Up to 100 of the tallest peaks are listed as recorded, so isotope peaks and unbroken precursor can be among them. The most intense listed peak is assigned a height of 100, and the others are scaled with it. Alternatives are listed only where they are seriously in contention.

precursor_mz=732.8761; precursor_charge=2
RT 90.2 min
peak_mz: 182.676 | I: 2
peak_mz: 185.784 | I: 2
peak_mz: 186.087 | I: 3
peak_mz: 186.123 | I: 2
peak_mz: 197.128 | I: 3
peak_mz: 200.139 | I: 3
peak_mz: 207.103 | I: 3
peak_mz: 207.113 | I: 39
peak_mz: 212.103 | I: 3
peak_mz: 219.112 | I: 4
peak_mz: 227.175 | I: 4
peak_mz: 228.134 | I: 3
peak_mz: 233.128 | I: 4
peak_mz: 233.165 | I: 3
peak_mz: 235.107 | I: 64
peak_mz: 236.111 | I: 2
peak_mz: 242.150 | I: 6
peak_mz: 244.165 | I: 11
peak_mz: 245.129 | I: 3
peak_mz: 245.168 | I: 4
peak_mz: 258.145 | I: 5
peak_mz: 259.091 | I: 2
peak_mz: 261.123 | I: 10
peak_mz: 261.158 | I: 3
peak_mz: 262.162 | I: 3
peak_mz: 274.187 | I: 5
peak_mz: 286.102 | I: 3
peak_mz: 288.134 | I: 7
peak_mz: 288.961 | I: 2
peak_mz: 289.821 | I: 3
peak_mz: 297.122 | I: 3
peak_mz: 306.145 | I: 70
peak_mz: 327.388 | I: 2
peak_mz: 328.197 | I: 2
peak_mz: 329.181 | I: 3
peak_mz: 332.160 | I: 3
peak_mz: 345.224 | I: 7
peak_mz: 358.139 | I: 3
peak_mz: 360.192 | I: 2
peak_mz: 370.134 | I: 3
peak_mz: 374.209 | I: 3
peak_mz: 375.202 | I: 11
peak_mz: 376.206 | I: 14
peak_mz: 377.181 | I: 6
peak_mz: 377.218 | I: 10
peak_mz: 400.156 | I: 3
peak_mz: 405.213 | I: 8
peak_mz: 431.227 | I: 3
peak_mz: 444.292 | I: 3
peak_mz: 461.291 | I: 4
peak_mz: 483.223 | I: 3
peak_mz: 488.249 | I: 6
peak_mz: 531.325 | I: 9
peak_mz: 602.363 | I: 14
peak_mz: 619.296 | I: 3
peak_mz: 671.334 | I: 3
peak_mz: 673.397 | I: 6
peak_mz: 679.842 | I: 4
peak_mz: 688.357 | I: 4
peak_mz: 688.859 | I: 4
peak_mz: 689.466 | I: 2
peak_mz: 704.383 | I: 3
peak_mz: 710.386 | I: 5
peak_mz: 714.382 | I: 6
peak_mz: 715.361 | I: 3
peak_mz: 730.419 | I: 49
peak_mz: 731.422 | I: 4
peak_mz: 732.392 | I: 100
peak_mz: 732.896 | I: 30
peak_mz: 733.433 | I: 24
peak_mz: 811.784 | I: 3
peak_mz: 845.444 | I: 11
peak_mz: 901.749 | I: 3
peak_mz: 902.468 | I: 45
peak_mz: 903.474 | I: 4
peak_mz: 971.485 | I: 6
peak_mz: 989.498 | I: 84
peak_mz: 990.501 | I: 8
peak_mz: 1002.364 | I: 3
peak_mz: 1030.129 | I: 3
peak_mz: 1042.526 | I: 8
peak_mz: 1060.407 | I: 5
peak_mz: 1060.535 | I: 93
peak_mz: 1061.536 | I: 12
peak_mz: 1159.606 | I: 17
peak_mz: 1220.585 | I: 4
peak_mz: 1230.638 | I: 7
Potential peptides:
#1 SFAVASGDGAASVAVR | near certain
Mods: none
Formula: C62H101N19O22
Calculated monoisotopic mass: 1463.7369 Da
Precursor mass error: +0.5 ppm
Intensity explained: 63%
Backbone bonds with an ion: 13 of 15
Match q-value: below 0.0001
From protein: Alcohol dehydrogenase, iron-containing (CT0951, Q8KDU3)
Protein positions: 222-237
Measured neutral mass: 1463.738 Da
Stretches of unproven order: S1-F2, V15-R16
Annotation:
207.113 a2
219.112 internal FA
235.107 b2
236.111 b2 iso1
242.150 internal AVA
258.145 internal VAS
274.187 y2
288.134 b3-H2O
306.145 b3
328.197 y3-NH3
329.181 internal AVAS
345.224 y3
377.218 a4
405.213 b4
444.292 y4
531.325 y5
602.363 y6
673.397 y7
730.419 y8
731.422 y8 iso1
845.444 y9
902.468 y10
903.474 y10 iso1
971.485 y11-H2O
989.498 y11
990.501 y11 iso1
1042.526 y12-H2O
1060.535 y12
1061.536 y12 iso1
1159.606 y13
1230.638 y14

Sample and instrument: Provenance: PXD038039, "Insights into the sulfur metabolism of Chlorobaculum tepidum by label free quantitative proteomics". The sample originates from Chlorobaculum tepidum TLS. Experimental condition: material: whole cell lysate; time: 20 hours post incubation. Digest: trypsin. Precursors were fragmented using HCD.